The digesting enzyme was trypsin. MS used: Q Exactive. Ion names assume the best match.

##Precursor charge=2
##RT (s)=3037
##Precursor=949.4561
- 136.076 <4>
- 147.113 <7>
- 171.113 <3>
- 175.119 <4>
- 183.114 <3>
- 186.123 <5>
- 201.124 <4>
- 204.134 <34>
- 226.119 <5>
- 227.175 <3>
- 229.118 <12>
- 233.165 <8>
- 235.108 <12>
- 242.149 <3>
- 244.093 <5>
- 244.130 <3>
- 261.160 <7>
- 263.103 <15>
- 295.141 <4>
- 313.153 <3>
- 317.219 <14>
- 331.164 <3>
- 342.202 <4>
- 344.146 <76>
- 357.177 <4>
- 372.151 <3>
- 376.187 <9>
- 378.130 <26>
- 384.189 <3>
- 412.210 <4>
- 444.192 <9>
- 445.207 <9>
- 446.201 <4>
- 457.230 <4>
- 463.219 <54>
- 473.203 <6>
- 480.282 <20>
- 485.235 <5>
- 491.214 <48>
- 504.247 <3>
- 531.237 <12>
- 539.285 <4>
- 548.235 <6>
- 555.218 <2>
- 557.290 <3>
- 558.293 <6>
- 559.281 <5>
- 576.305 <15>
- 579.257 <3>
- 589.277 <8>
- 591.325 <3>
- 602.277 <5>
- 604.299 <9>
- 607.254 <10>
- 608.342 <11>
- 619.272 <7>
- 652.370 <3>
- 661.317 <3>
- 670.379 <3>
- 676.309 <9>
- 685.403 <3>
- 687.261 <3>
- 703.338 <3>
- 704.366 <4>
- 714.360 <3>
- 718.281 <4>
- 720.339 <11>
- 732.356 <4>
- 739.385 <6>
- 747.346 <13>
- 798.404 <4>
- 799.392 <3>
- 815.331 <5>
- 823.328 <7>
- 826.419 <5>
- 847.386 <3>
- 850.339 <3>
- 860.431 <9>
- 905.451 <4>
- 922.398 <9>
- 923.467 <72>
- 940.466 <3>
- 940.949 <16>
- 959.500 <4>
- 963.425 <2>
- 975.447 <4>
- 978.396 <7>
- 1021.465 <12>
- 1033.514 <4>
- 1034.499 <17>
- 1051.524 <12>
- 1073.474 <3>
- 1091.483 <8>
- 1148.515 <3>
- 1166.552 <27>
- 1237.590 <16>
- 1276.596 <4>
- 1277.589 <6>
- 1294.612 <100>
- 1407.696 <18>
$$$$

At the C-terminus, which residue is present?
It is lysine (K).

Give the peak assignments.
136.076: immonium Y | 147.113: y1 | 171.113: int(IG) | 186.123: y2-H2O | 201.124: a2 | 204.134: y2 | 226.119: int(QP) | 229.118: b2 | 233.165: int(FI-CO) | 235.108: int(DF-CO) | 242.149: int(IGA) | 244.093: int(DQ) | 261.160: int(FI) | 263.103: int(DF) | 295.141: int(QPS-H2O) | 313.153: int(QPS) | 317.219: y3 | 344.146: b3 | 357.177: int(IGAD) | 372.151: int(GADQ) | 376.187: int(DFI) | 378.130: int(DDF) | 444.192: int(QPSM) | 463.219: a4 | 473.203: b4-H2O | 480.282: y4 | 491.214: b4 | 576.305: a5 | 604.299: b5 | 607.254: int(PSMQY) | 608.342: y5 | 661.317: b6 | 704.366: a7 | 720.339: int(PSMQYI) | 732.356: b7 | 739.385: y6 | 826.419: y7 | 847.386: b8 | 905.451: y8-H2O | 923.467: y8 | 940.949: precursor-NH3++ | 975.447: b9 | 1033.514: y9-H2O | 1034.499: y9-NH3 | 1051.524: y9 | 1166.552: y10 | 1237.590: y11 | 1276.596: y12-H2O | 1277.589: y12-NH3 | 1294.612: y12 | 1407.696: y13

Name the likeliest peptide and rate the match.
1) LDDFIGADQPSMQYIGK | 99%

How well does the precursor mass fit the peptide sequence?
The calculated m/z equals 949.4537; accordingly, the error equals +2.6 ppm.

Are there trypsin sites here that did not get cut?
It has none.

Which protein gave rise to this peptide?
Signal peptide peptidase SppA (sppA, A0A6L9JET4), residues 120 to 136.

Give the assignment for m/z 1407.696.
The annotation at m/z 1407.696 is y13, which stands for the last 13 residues (IGADQPSMQYIGK), charge 1+.